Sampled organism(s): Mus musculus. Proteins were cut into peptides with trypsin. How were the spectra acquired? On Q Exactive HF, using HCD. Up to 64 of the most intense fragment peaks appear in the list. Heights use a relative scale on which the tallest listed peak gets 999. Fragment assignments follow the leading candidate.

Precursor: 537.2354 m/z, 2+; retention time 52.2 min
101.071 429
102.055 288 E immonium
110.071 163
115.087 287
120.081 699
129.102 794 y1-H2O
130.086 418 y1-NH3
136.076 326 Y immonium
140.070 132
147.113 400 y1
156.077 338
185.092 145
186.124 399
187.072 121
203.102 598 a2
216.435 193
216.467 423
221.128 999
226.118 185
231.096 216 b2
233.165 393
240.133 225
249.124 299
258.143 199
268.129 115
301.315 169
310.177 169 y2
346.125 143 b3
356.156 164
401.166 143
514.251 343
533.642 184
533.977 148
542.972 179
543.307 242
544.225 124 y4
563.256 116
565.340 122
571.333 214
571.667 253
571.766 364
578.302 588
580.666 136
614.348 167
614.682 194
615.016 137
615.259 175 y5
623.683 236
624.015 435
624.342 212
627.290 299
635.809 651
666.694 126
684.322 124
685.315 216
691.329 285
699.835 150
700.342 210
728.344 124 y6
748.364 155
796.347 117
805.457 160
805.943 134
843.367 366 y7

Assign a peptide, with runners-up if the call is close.
TEDLACMYK - firm, 99%

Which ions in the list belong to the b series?
b2 and b3.

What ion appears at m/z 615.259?
The ion at m/z 615.259 is y5, corresponding to the last 5 residues (ACMYK), charge 1+.

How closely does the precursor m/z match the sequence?
Referenced to the computed m/z of 537.2357, the error is -0.6 ppm.

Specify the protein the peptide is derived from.
Cullin-3 (Cul3, Q9JLV5), residues 293 to 301 (not unique: other genes encoding it, 1).